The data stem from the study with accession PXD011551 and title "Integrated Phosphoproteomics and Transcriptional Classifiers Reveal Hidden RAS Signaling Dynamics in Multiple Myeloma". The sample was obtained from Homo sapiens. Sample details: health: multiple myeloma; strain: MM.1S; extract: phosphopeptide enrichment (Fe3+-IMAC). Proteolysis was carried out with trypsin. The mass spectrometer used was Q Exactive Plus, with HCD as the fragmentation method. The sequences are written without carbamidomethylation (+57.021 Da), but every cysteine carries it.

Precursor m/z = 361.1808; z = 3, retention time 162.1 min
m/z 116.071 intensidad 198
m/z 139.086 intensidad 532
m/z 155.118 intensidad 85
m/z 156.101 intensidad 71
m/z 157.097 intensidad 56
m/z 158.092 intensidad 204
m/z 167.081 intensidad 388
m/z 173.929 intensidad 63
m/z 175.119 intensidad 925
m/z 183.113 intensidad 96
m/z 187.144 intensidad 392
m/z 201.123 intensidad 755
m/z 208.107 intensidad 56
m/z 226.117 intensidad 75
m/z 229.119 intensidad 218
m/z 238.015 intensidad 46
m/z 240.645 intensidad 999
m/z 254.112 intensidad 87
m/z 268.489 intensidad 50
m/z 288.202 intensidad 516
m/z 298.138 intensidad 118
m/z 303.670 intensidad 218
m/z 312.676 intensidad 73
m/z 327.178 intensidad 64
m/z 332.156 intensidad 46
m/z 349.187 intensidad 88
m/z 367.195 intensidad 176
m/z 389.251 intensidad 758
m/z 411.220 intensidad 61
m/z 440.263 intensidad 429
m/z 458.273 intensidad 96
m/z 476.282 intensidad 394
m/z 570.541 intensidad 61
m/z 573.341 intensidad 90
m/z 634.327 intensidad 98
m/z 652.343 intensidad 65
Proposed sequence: IDIS[+79.9663]PSTLR (99%)
Mods: phosphorylation on S4
Theoretical neutral mass: 1080.5216 Da
Precursor error: -1.0 ppm
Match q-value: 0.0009
Protein match: Bcl-2-associated transcription factor 1 (BCLAF1, Q9NYF8)
Protein's organism: Homo sapiens
Precursor neutral mass: 1080.521 Da
Order taken from the database: I1-D2, I3-S4
Ions assigned:
175.12 → y1
288.20 → y2
389.25 → y3
476.28 → y4
573.34 → y5
229.12 → b2
158.09 → y1-NH3
458.27 → y4-H2O
411.22 → b4-H3PO4
201.12 → a2